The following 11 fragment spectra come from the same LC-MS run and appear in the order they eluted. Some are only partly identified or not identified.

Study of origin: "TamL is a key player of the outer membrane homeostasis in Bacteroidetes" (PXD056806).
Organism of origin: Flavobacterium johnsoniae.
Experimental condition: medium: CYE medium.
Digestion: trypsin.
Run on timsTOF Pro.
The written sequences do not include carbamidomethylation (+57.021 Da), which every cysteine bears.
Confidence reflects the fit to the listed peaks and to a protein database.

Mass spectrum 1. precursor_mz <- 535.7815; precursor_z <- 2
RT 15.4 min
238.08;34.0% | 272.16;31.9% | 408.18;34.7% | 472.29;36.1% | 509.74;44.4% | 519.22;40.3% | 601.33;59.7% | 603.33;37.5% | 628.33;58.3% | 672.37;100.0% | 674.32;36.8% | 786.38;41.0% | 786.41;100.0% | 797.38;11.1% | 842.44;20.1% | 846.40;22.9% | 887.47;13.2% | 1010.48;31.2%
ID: ANVNAEVTPR (prob. 0.90)
PTMs: none; Formula: C44H75N15O16; Calculated mass: 1069.5516 Da; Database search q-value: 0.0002
Fragment ions:
* 472.29 = y4
* 601.33 = y5
* 672.37 = y6
* 786.41 = y7

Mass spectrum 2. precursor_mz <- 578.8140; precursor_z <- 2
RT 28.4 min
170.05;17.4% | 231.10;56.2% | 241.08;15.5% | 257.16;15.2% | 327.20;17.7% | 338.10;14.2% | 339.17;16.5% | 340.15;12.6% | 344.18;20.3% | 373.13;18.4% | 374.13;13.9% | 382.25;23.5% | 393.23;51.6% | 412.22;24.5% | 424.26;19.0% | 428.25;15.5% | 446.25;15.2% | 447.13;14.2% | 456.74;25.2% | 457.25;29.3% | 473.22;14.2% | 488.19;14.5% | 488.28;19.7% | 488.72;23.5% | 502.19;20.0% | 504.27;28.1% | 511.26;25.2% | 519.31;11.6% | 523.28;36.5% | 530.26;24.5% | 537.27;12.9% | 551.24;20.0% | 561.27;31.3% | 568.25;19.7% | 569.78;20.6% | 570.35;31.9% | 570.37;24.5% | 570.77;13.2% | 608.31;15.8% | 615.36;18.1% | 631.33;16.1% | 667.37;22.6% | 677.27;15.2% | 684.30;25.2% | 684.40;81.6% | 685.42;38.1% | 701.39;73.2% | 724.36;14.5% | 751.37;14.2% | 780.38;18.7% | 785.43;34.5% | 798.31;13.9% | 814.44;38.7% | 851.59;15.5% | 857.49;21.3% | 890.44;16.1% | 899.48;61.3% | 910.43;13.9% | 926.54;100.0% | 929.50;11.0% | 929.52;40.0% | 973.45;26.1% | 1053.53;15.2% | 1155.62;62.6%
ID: TEIENPVVQK (prob. 0.90)
PTMs: none; Formula: C50H85N13O18; Calculated mass: 1155.6136 Da; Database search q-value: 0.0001; Source protein: Sulfite reductase (Ferredoxin) (SAMN05444388_101434, A0A1M5GIU7)
Fragment ions:
* 570.35 = y5
* 684.40 = y6
* 926.54 = y8
* 231.10 = b2
* 344.18 = b3
* 473.22 = b4
* 257.16 = y2-H2O
* 667.37 = y6-NH3

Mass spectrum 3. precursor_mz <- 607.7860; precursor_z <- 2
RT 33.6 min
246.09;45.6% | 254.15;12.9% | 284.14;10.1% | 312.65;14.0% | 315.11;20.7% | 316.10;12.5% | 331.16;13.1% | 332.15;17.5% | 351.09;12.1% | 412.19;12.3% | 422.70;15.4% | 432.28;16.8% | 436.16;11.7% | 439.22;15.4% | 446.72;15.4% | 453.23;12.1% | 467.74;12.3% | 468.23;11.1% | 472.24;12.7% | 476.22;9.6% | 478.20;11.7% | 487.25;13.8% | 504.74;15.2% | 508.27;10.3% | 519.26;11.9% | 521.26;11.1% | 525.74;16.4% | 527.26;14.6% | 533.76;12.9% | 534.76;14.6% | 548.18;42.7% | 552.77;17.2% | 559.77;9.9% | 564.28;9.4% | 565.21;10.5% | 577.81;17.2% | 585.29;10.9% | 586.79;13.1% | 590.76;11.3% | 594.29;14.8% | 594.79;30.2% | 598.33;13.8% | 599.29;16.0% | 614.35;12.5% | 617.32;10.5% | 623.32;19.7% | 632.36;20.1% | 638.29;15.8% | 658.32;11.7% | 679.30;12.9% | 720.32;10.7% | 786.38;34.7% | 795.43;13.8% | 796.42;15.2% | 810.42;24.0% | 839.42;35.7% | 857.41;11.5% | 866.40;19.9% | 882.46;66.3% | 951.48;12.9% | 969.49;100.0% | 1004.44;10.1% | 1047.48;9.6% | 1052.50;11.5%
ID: MNSSYAEALTK (prob. 0.99)
PTMs: none; Formula: C51H83N13O19S; Calculated mass: 1213.5649 Da; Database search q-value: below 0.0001
Fragment ions:
* 432.28 = y4
* 632.36 = y6
* 795.43 = y7
* 882.46 = y8
* 969.49 = y9
* 246.09 = b2
* 614.35 = y6-H2O
* 951.48 = y9-H2O
* 533.76 = y10-NH3 2+
* 315.11 = b3-H2O
* 316.10 = b3-NH3
* 565.21 = b5-H2O
* 599.29 = p-NH3 2+

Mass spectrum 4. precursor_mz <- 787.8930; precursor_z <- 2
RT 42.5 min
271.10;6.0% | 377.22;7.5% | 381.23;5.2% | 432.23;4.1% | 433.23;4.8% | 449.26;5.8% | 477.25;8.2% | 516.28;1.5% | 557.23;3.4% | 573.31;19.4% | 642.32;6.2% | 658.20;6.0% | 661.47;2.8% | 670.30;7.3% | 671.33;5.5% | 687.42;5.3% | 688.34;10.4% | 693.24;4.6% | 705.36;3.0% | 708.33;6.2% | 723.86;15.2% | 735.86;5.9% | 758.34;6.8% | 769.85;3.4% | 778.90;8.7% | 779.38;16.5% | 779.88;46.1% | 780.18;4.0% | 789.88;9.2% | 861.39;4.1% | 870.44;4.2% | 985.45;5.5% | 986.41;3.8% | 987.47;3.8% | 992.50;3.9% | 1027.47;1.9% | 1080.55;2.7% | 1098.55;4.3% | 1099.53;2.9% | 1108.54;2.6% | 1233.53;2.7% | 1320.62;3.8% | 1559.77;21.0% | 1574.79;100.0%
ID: QKGYLDLSSSYTGR (prob. 0.90)
PTMs: none; Formula: C68H107N19O24; Calculated mass: 1573.7736 Da; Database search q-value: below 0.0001; Source protein: TonB-linked outer membrane protein, SusC/RagA family (SAMN05444388_11091, A0A1M5SQC9)
Fragment ions:
* 870.44 = y8
* 985.45 = y9
* 1098.55 = y10
* 723.86 = y13 2+
* 477.25 = b4
* 705.36 = b6
* 992.50 = b9
* 1080.55 = y10-H2O
* 573.31 = b5-NH3
* 688.34 = b6-NH3
* 778.90 = p-H2O 2+
* 779.38 = p-NH3 2+
* 1574.79 = p

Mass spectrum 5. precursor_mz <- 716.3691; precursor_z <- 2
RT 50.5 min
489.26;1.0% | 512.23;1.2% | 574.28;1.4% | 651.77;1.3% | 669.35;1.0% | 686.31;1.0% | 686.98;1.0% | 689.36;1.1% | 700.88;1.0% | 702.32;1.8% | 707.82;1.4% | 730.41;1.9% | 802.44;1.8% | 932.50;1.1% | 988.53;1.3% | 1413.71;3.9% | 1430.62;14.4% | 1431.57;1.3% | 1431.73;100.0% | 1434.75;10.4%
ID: RPEGFDQLISGGR (prob. 0.60)
Fragment ions:
* 730.41 = y7
* 702.32 = b6
* 1431.73 = p

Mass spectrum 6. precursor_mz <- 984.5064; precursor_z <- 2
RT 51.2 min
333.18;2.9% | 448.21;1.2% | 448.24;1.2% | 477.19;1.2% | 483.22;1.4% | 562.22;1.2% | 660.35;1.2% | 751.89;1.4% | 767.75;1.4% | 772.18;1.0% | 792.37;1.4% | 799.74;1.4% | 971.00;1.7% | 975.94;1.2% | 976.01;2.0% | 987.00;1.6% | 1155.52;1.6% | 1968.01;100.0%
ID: DREFSATKPYIVIDGEK (prob. 0.60)
Fragment ions:
* 333.18 = y3
* 448.21 = y4
* 660.35 = y6
* 751.89 = b13-H2O 2+
* 976.01 = p-NH3 2+
* 1968.01 = p

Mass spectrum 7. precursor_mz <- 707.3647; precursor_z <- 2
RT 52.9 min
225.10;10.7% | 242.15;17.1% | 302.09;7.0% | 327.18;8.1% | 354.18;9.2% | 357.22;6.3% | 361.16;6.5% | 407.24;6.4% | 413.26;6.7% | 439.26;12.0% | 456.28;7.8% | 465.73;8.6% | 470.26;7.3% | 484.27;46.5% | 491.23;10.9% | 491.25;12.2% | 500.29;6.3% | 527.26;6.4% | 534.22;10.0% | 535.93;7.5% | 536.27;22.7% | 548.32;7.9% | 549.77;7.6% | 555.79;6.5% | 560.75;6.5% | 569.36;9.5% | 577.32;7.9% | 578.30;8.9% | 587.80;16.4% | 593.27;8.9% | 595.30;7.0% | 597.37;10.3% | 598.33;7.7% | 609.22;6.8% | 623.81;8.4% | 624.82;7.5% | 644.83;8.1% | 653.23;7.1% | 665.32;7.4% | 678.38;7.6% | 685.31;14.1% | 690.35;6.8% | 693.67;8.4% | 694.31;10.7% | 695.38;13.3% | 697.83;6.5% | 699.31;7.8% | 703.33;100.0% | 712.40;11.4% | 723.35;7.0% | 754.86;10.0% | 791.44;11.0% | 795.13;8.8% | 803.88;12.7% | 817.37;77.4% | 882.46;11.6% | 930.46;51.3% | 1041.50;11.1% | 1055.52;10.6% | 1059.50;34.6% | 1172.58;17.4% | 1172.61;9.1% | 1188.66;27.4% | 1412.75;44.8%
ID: AGILEINPDGTGEK (prob. 0.90)
PTMs: none; Formula: C60H100N16O23; Calculated mass: 1412.7147 Da; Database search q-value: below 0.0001; Source protein: Glucose/arabinose dehydrogenase, beta-propeller fold (SAMN05444388_103413, A0A1M5LC69)
Fragment ions:
* 491.25 = y5
* 703.33 = y7
* 817.37 = y8
* 930.46 = y9
* 465.73 = y9 2+
* 1059.50 = y10
* 1172.58 = y11
* 242.15 = b3
* 484.27 = b5
* 597.37 = b6
* 685.31 = y7-H2O
* 1041.50 = y10-H2O
* 791.44 = b8-NH3

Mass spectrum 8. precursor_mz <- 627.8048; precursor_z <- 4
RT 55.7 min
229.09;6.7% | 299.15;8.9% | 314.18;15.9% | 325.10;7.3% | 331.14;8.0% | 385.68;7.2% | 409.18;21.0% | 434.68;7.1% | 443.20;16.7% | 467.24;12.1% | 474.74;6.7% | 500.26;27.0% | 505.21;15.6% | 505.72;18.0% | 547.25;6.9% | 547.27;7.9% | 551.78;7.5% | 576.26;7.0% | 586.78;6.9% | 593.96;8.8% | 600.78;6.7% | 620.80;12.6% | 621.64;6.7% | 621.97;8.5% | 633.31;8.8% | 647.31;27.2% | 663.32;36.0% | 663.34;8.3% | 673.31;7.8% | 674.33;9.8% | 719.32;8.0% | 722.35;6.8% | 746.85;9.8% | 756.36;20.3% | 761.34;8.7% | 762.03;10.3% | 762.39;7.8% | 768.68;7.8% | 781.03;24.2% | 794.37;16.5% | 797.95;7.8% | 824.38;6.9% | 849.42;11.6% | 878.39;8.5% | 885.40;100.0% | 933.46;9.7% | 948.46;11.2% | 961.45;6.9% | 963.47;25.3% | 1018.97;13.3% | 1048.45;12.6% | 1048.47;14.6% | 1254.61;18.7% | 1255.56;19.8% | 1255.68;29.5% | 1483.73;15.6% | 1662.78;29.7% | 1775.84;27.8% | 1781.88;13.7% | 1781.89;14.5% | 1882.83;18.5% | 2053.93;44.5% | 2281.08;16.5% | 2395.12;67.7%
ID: IGGNIDYIKDENKYPDSYFEK (prob. 0.90)
PTMs: none; Formula: C114H166N26O38; Calculated mass: 2507.1856 Da; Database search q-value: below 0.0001; Source protein: TonB-dependent receptor, plug (Fjoh_3092, A5FFB9)
Fragment ions:
* 673.31 = y5
* 885.40 = y7
* 443.20 = y7 2+
* 1048.45 = y8
* 1662.78 = y13
* 1775.84 = y14
* 2053.93 = y16
* 2281.08 = y18
* 2395.12 = y20
* 961.45 = y15-NH3 2+
* 1018.97 = y16-NH3 2+
* 722.35 = b13-NH3 2+
* 229.09 = internal GGN

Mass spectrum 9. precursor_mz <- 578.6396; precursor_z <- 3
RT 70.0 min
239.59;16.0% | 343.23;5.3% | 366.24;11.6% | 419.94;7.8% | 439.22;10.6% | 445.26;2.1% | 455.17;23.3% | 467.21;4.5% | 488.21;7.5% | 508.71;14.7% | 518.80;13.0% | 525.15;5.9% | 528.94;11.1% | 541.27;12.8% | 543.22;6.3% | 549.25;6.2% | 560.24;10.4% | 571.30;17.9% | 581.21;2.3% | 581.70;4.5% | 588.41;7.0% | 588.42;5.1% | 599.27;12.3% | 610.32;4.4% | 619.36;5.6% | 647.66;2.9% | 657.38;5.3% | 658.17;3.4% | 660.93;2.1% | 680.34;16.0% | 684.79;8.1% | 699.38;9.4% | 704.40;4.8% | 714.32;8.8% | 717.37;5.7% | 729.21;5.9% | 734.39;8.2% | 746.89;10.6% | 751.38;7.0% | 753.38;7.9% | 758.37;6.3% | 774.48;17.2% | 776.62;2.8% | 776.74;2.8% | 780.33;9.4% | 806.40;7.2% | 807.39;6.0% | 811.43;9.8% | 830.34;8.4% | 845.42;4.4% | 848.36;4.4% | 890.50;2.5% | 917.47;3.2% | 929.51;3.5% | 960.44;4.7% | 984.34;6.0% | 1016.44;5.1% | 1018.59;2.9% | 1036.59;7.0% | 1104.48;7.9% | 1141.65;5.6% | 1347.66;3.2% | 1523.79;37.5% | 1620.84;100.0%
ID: LPGGNGTTFDWSILKK (prob. 0.90)
PTMs: none; Formula: C80H124N20O23; Calculated mass: 1732.9148 Da; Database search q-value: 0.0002; Source protein: N-(5'-phosphoribosyl)anthranilate isomerase (trpF, A5FA72)
Fragment ions:
* 588.41 = y5
* 774.48 = y6
* 445.26 = y7 2+
* 1036.59 = y8
* 518.80 = y8 2+
* 1523.79 = y14
* 1620.84 = y15
* 439.22 = b5
* 845.42 = b9
* 960.44 = b10
* 753.38 = y14-H2O 2+
* 680.34 = b8-H2O

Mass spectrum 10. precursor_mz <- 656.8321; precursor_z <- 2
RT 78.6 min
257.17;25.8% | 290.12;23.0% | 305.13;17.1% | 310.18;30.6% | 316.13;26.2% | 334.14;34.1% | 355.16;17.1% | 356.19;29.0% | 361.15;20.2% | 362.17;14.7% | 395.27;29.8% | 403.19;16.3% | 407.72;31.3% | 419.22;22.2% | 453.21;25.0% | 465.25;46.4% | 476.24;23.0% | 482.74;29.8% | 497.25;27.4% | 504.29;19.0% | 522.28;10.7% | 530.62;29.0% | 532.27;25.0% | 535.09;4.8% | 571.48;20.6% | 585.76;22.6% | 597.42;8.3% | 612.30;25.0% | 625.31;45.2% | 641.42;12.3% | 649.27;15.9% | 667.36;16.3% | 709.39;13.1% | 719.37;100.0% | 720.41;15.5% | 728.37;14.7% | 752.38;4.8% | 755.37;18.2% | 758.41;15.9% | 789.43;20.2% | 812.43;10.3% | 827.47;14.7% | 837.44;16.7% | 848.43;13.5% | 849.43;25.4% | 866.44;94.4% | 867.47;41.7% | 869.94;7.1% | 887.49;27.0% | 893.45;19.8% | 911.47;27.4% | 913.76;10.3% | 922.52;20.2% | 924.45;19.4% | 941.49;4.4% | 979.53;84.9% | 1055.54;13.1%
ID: GEFIFWLADSK (prob. 0.90)
PTMs: none; Formula: C64H89N13O17; Calculated mass: 1311.6499 Da; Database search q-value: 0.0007; Source protein: Transcriptional regulator, AraC family (Fjoh_3096, A5FFA5)
Fragment ions:
* 719.37 = y6
* 866.44 = y7
* 979.53 = y8
* 334.14 = b3
* 893.45 = b7
* 316.13 = b3-H2O

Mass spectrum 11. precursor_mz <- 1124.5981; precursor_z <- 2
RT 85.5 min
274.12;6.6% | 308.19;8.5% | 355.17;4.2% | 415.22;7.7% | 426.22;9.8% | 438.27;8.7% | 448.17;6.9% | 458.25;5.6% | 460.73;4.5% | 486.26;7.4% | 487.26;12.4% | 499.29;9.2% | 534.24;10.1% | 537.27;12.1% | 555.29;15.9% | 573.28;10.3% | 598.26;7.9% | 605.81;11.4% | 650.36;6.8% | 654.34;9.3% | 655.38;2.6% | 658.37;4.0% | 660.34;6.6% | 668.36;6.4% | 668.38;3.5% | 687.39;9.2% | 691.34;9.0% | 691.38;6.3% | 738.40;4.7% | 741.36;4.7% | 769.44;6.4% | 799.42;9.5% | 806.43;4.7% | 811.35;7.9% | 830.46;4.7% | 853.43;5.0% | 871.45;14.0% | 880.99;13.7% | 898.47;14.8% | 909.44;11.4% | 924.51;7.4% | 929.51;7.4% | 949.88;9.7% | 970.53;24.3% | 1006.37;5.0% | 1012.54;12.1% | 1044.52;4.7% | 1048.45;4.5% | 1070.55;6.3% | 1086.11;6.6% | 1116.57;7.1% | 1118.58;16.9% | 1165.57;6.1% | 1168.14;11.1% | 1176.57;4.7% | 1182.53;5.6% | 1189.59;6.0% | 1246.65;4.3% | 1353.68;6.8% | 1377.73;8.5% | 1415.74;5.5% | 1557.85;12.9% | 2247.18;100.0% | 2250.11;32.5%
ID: DLGSISIGQVIDFVLTNQSNK (prob. 0.90)
PTMs: none; Formula: C98H162N26O34; Calculated mass: 2247.1747 Da; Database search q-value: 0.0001
Fragment ions:
* 691.34 = y6
* 1165.57 = y10
* 1377.73 = y12
* 486.26 = b5
* 573.28 = b6
* 871.45 = b9
* 970.53 = b10
* 1557.85 = b15
* 929.51 = y17-H2O 2+
* 355.17 = b4-H2O
* 555.29 = b6-H2O
* 668.36 = b7-H2O
* 853.43 = b9-H2O